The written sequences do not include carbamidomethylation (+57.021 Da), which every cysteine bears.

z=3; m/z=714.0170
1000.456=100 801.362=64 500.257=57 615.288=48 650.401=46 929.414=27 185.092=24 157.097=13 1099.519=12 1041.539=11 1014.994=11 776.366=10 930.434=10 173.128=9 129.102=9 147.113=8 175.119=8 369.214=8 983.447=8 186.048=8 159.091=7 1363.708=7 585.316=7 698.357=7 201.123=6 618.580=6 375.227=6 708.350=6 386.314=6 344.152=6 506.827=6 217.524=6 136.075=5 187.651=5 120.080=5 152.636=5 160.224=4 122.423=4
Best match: SPLASIETNQVAQWN[+0.9840]SHTR (firm, 99%)
Mods: deamidation on N15; Calculated monoisotopic mass: 2139.0345 Da; Precursor error: -2.5 ppm; Matched intensity: 69%; Bonds covered: 9 of 18; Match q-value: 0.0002
Matched peaks:
- y8, 1000.456
- y6, 801.362
- y4, 500.257
- y5, 615.288
- y7, 929.414
- b2, 185.092
- a2, 157.097
- y9, 1099.519
- b10, 1041.539
- int. SI-CO, 173.128
- y1, 175.119
- b4, 369.214
- y8-NH3, 983.447
- immonium W, 159.091
- int. SI, 201.123
- p-NH3+++, 708.350

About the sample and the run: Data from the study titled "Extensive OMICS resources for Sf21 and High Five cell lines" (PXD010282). Organisms in this study: Spodoptera frugiperda and Trichoplusia ni. Sample details: strain: High Five; material: cells; extract: tryptic peptides, high pH reversed-phase prefractionated; method: MaxQuant Andromeda peak list, HCD FTMS. The digesting enzyme was trypsin. Processing: isotope clusters collapsed and converted to charge 1; other peaks left as measured.